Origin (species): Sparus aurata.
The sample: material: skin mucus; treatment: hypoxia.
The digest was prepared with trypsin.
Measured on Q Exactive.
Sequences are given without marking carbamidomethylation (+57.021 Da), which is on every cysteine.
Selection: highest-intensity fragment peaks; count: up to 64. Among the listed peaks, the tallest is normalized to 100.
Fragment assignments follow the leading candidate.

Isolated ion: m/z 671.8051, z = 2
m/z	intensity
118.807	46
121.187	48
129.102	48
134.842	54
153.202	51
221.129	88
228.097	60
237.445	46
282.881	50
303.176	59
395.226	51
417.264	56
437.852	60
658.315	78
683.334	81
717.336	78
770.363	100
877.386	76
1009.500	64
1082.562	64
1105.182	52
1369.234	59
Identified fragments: {"395.226": "y3 +FTK", "683.334": "y6 +SSN", "770.363": "y7 +S", "129.102": "y1-H2O"}
Peptide: TGNNWSSSNFTK (prob. 90%)
Precursor mass error: +0.5 ppm
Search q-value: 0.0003
Observed mass: 1341.596 Da
Order taken from the database: T1-W5, S7-N9, F10-K12